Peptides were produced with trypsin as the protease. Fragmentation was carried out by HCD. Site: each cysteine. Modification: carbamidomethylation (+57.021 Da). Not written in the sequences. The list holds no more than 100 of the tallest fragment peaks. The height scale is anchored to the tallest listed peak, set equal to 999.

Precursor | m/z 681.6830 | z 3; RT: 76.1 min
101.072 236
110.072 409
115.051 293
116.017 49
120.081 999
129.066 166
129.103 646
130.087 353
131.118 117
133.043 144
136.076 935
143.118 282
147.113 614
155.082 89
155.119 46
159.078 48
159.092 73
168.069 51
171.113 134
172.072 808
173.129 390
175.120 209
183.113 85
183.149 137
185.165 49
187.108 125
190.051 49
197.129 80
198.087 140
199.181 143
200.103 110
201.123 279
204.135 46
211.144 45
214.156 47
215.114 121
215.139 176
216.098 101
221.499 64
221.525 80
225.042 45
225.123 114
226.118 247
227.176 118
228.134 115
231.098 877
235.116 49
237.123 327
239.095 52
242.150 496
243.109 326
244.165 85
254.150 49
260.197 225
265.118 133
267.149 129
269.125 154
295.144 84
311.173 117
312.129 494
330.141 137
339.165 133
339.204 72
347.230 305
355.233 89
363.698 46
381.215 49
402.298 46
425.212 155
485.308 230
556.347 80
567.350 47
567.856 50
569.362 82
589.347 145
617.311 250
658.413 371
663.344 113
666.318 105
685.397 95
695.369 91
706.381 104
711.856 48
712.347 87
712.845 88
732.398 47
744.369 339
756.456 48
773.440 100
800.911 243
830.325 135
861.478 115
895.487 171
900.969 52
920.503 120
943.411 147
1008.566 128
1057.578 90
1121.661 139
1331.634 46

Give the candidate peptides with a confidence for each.
[Carbamyl]-AGASIIGVNCHFDPTISLK
Estimated probability: 99%

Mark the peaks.
120.081 -> imm F, 172.072 -> b2, 129.103 -> y1-H2O, 147.113 -> y1, 312.129 -> b4-H2O, 110.072 -> imm H, 658.413 -> y6, 130.087 -> y1-NH3, 744.369 -> y13 2+, 243.109 -> b3, 347.230 -> y3, 115.051 -> b1, 800.911 -> y14 2+, 260.197 -> y2, 425.212 -> b5-H2O, 133.043 -> imm C(cam), 198.087 -> int(GAS-H2O), 330.141 -> b4, 215.114 -> a3, 920.503 -> y8, 666.318 -> y11 2+, 216.098 -> int(GAS), 773.440 -> y7, 900.969 -> y16 2+, 1331.634 -> y11

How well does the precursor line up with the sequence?
Against the calculated m/z of 681.6824, the error is +0.8 ppm.